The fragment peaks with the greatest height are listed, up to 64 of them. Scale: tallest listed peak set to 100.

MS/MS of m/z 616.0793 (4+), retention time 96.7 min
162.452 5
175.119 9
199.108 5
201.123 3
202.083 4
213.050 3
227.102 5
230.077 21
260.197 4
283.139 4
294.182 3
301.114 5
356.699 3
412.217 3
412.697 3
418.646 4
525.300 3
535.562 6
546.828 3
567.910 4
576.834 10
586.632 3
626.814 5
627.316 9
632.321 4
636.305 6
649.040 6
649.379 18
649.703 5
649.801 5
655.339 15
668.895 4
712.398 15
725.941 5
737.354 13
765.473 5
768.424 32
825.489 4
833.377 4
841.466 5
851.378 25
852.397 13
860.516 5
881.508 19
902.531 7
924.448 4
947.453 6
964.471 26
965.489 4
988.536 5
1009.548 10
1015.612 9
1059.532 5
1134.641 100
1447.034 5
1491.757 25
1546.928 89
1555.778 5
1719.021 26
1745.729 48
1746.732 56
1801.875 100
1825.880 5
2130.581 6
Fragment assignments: 175.119 -> y1, 765.473 -> y6, 902.531 -> y7, 1015.612 -> y8, 576.834 -> y9^2, 668.895 -> y11^2, 1546.928 -> y13, 1719.021 -> y15, 649.040 -> y17^3, 230.077 -> b2, 301.114 -> b3, 213.050 -> b2-17, 202.083 -> a2
Possible peptides:
1. DNASEPEATPIALHIHNLLIHR: 99%
Modified residues: none
Monoisotopic mass: 2460.2874 Da
Error: +0.3 ppm
Bond coverage: 11 of 21
Source protein: UHRF1-binding protein 1-like isoform X1 (LOC113048149, A0A6P6K2T3)
Stretches of unproven order: D1-N2, S4-E5, P6-E7, A8-T9, P10-I11, A12-L13, N17-H21

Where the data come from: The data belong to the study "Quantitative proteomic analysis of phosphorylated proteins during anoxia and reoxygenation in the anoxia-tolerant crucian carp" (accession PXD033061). Species sampled: Carassius carassius. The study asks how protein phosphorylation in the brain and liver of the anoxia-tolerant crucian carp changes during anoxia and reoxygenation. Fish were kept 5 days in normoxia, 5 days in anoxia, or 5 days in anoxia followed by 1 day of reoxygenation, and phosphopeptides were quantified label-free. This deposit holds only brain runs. Cleavage enzyme: trypsin. Instrument for these spectra: Q Exactive.